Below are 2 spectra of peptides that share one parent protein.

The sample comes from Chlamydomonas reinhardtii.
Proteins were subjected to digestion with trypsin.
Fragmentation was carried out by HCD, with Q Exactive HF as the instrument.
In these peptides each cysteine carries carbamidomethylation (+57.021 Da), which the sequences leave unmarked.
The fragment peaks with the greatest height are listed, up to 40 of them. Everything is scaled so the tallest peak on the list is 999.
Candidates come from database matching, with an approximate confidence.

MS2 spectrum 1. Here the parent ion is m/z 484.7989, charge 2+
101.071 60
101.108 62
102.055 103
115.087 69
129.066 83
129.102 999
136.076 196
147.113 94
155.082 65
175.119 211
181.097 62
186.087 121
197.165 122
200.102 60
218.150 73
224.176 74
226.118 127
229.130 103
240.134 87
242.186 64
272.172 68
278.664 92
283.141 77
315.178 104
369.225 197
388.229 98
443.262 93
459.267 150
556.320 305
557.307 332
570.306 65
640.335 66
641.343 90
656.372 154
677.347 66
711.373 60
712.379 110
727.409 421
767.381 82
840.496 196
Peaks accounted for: 129.102 = y1-H2O; 727.409 = y8; 557.307 = y6; 840.496 = y9; 656.372 = y7; 147.113 = y1; 443.262 = y4; 283.141 = int(GPQ); 224.176 = b2-H2O; 218.150 = y2; 242.186 = b2; 101.108 = a1; 101.071 = imm Q
Candidate: KLAVGGPQAK 0.99
Probably mixed in: SARPPGSNEPAAAAR/3 at m/z 484.59, with 175.119 = y1; 315.178 = b3; 388.229 = y4; 459.267 = y5; 556.320 = y6; 767.381 = b8

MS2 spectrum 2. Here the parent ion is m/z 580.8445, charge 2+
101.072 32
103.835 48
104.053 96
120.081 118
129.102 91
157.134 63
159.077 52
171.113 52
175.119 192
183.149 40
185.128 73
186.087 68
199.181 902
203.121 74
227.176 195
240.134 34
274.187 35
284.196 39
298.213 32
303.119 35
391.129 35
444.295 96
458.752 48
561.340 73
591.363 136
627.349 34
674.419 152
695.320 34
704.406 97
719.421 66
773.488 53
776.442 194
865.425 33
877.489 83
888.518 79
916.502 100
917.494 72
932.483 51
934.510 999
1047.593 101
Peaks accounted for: 934.510 = y9; 199.181 = a2; 227.176 = b2; 776.442 = y7; 175.119 = y1; 591.363 = y5; 120.081 = imm F; 1047.593 = y10; 916.502 = y9-H2O; 444.295 = y4; 877.489 = y8; 917.494 = y9-NH3; 186.087 = int(GQ); 719.421 = y6; 159.077 = int(GT); 171.113 = int(IG); 458.752 = y9-H2O^2+; 284.196 = b3; 274.187 = y2; 101.072 = imm Q
Candidate: IIGTGQFGLVR 0.99

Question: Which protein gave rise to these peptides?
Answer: cGMP-dependent protein kinase (CPKG1, Q695H0).

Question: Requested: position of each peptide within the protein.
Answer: KLAVGGPQAK (107-116), IIGTGQFGLVR (708-718).

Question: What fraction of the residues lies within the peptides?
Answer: The peptides include 21 of the 1027 residues of the protein (2%).